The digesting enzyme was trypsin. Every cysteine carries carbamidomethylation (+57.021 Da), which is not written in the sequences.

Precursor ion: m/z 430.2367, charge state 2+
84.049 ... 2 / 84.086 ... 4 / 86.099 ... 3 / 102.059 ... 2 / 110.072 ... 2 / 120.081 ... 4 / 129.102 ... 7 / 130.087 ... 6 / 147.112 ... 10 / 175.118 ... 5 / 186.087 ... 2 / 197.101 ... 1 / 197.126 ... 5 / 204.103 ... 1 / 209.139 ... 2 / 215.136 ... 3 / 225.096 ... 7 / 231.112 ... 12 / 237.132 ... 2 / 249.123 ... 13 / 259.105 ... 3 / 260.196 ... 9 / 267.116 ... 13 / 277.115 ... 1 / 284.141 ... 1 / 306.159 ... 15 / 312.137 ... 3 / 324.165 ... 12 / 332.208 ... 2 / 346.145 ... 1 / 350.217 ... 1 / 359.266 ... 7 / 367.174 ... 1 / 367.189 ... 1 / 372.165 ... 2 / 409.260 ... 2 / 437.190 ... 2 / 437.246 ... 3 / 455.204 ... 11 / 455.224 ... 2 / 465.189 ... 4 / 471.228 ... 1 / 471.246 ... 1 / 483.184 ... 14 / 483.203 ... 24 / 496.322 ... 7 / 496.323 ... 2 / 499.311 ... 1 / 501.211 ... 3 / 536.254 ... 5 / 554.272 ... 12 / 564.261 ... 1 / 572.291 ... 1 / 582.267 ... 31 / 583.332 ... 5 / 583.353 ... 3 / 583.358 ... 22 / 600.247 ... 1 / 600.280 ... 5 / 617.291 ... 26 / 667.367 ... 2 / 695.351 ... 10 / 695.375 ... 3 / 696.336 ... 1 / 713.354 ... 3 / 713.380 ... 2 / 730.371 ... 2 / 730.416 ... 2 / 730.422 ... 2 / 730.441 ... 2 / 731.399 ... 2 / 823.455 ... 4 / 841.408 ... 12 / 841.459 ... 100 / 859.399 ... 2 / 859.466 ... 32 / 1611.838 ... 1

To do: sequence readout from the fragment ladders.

The precursor m/z of 430.2367 at charge 2+ translates to a neutral mass of 858.459 Da.

Reading the y ions from the C-terminus, with water plus a proton (19.018) as the start:
y1 147.112: +128.094 = K
y2 260.196: +113.084 = L/I
y3 359.266: +99.070 = V
y4 496.323: +137.057 = H
y5 583.358: +87.035 = S
y6 730.422: +147.064 = F
End of the y ladder to MH+: 129.04 = E

b series from the N-terminal end, starting value H+ (1.007):
b2 277.115: +276.108 = a gap (could be E + F, in either order)
b4 501.211: +224.096 = a gap (could be H + S, in either order)
b5 600.280: +99.069 = V
b6 713.354: +113.074 = L/I
Remaining mass between the last b ion and MH+ - H2O: 128.10 = K

The matching sequence is EFSHVIK, which has a calculated mass of 858.460 Da. The masses do not tell L from I, so that choice is not read from the ladders.

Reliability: 99%
Fragment matches: 859.466 parent, 582.267 b5-H2O, 483.203 b4-H2O, 583.358 y5, 249.123 a2, 324.165 internal SHV, 695.351 b6-H2O, 147.112 y1, 260.196 y2, 359.266 y3, 129.102 y1-H2O, 130.087 y1-NH3, 600.280 b5, 120.081 immonium F, 713.354 b6, 501.211 b4, 437.246 internal SHVI, 259.105 b2-H2O, 86.099 immonium L/I, 110.072 immonium H, 496.323 y4, 372.165 internal FSH, 730.422 y6, 346.145 b3-H2O, 350.217 internal HVI, 277.115 b2